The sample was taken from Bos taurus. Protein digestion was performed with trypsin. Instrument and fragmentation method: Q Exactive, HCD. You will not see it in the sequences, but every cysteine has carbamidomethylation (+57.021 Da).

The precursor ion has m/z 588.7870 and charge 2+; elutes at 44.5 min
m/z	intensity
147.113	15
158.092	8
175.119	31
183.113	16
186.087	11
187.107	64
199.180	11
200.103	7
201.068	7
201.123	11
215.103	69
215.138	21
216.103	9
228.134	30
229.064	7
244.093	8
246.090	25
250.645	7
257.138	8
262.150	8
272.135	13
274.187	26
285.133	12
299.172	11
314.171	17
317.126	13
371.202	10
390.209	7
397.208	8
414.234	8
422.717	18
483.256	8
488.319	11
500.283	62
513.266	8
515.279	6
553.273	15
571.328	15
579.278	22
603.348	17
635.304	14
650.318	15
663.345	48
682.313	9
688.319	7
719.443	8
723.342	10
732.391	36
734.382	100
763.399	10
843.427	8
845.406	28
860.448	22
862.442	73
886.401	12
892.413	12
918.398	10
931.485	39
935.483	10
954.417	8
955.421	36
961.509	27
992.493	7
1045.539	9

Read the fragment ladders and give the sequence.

Neutral precursor mass: 1175.559 Da, from m/z 588.7870 at charge 2+.

y-ion ladder, read starting at the C-terminus, from H2O plus a proton (19.018):
y1 175.119: +156.101 = R
y2 262.150: +87.031 = S
y4 488.319: +226.169 = a gap consistent with L/I + L/I
y5 603.348: +115.029 = D
y6 732.391: +129.043 = E
y7 860.448: +128.057 = Q
y8 931.485: +71.037 = A
y9 1045.539: +114.054 = N
Between the last y ion and the whole peptide (MH+): 131.03 = M

For the b series, read from the N-terminus and start from a proton (1.007):
b2 246.090: +245.083 = a gap (could be M + N, in either order)
b3 317.126: +71.036 = A

Reading, N- to C-terminus: MNAQED[226.169]SR (unresolved stretches are given as masses).

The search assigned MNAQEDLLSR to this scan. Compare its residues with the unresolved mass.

LL weighs 226.168, for the gap of 226.169.
The peptide's calculated mass is 1175.560 Da.

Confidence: 99%
Explained peaks: 158.09 -> y1-NH3 | 175.12 -> y1 | 229.06 -> b2-NH3 | 246.09 -> b2 | 262.15 -> y2 | 317.13 -> b3 | 488.32 -> y4 | 603.35 -> y5 | 732.39 -> y6 | 843.43 -> y7-NH3 | 860.45 -> y7 | 931.49 -> y8 | 1045.54 -> y9
Looks chimeric with: DVVQAYPEVR/2 at m/z 588.31, with 215.10 -> b2 | 274.19 -> y2 | 314.17 -> b3 | 500.28 -> y4 | 513.27 -> b5 | 663.35 -> y5 | 734.38 -> y6 | 862.44 -> y7 | 961.51 -> y8